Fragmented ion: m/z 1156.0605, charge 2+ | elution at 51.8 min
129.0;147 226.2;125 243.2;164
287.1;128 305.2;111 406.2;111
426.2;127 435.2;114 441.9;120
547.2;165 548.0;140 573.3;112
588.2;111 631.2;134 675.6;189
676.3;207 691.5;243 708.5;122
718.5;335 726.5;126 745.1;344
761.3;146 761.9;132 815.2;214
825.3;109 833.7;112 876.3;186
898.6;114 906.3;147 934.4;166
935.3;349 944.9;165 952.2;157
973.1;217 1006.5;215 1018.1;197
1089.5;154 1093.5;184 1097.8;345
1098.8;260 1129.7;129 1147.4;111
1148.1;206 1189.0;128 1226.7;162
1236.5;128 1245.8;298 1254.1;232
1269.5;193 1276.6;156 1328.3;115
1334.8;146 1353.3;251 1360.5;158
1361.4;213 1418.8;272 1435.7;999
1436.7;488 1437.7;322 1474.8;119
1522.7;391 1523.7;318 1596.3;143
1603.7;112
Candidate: IESNCELSPIQYTDGDKLSAK
Probability: 0.99
Also possible: none close
Bonds covered: 8 of 20
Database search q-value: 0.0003
From protein: MGC83495 protein (vwa5a.2.L, Q6IND5)
Protein positions: 194-214
Precursor neutral mass: 2310.106 Da
Order not fixed by the main ion series: I1-E2, S3-C5, P9-Q11, T13-L18, S19-K21
Fragment annotation:
129.0;147[y1-H2O] 226.2;125[?] 243.2;164[b2]
287.1;128[y3-H2O] 305.2;111[y3] 406.2;111[?]
426.2;127[b4-H2O] 435.2;114[?] 441.9;120[?]
547.2;165[b5] 548.0;140[?] 573.3;112[?]
588.2;111[?] 631.2;134[?] 675.6;189[?]
676.3;207[b6] 691.5;243[?] 708.5;122[?]
718.5;335[y7 or y13^2] 726.5;126[?] 745.1;344[?]
761.3;146[a7] 761.9;132[y14^2] 815.2;214[?]
825.3;109[?] 833.7;112[?] 876.3;186[b8]
898.6;114[?] 906.3;147[?] 934.4;166[y9]
935.3;349[?] 944.9;165[?] 952.2;157[?]
973.1;217[?] 1006.5;215[?] 1018.1;197[?]
1089.5;154[?] 1093.5;184[?] 1097.8;345[y10]
1098.8;260[y10 isotope] 1129.7;129[?] 1147.4;111[?]
1148.1;206[?] 1189.0;128[?] 1226.7;162[?]
1236.5;128[?] 1245.8;298[?] 1254.1;232[?]
1269.5;193[?] 1276.6;156[?] 1328.3;115[?]
1334.8;146[?] 1353.3;251[?] 1360.5;158[b12-NH3]
1361.4;213[?] 1418.8;272[y13-NH3] 1435.7;999[y13]
1436.7;488[y13 isotope] 1437.7;322[?] 1474.8;119[?]
1522.7;391[y14] 1523.7;318[y14 isotope] 1596.3;143[?]
1603.7;112[?]

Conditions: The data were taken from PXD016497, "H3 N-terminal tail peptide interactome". Material from Xenopus laevis was analysed. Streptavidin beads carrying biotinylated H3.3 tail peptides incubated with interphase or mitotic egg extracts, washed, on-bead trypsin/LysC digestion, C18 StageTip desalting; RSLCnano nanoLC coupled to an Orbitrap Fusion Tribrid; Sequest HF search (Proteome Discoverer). Sample conditions: material: egg extract; extract: biotinylated H3.3 N-terminal tail peptide pull-down, streptavidin beads. Proteolysis: trypsin. Fragmentation technique: HCD. Fragment tolerance: 0.5 m/z.